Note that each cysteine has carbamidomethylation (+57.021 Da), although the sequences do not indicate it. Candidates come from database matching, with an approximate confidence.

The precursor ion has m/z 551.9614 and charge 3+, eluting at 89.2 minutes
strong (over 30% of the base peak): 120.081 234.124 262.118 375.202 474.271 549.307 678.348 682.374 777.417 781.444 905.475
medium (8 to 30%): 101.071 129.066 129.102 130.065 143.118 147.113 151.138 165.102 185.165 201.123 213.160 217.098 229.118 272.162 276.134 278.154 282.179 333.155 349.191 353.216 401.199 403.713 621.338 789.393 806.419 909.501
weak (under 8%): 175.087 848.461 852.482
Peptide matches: {"NFLVFQGAVESIAMK": 0.99}
Molecular formula: C76H120N18O21S
Calculated monoisotopic mass: 1652.8596 Da
Precursor error: +1.7 ppm
Matched intensity: 78%
Cleavages seen: 12 of 14
Protein match: Structural maintenance of chromosomes protein 1A (SMC1A, Q14683)
Peak identities: imm Q 101.071, imm F 120.081, internal GA 129.066, y1-H2O 129.102, y1 147.113, internal LV-CO 185.165, internal SI 201.123, internal LV 213.160, internal VE 229.118, a2 234.124, b2 262.118, internal SIA 272.162, internal FQ 276.134, y2 278.154, internal FQG 333.155, y3 349.191, b3 375.202, b4 474.271, y5 549.307, b5 621.338, y6 678.348, y7 777.417, b7-NH3 789.393, b7 806.419, y8 848.461, y9 905.475

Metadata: Sample source (organism): Homo sapiens. Experimental condition: extract: whole proteome; method: triplex SILAC (light/medium/heavy), basic reversed-phase fractionation, Q Exactive; silac mix: light lenalidomide 1 uM, medium lenalidomide 10 uM, heavy DMSO; fraction: 04. Digestion: trypsin. Fragmented using HCD.